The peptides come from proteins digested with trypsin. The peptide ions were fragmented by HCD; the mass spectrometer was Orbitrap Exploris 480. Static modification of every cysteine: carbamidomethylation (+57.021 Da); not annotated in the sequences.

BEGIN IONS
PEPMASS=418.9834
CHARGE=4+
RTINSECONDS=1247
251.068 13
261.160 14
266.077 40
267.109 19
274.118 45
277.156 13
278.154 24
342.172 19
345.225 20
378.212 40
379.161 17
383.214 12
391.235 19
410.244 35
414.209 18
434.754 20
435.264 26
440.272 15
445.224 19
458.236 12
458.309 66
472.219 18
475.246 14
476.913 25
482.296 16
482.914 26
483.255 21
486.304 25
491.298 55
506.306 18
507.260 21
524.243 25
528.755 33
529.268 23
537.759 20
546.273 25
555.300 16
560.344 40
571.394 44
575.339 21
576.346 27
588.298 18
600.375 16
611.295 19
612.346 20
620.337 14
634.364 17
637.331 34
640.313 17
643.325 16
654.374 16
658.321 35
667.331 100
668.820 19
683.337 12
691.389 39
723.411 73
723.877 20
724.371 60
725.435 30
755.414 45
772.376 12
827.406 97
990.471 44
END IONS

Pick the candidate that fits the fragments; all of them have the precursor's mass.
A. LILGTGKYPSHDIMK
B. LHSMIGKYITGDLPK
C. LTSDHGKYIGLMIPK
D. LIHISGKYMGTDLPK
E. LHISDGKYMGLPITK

A fits best. Counting the matched b and y ions gives 11 for A, 0 for B, 1 for C, 2 for D and 0 for E.

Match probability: 0.99
Identified fragments: y2 at 278.154; y3 at 391.235; y5 at 643.325; y7 at 827.406; y7^2 at 414.209; y8 at 990.471; y10^2 at 588.298; y12^2 at 667.331; y12^3 at 445.224; y13^2 at 723.877; y13^3 at 482.914; y12-18^2 at 658.321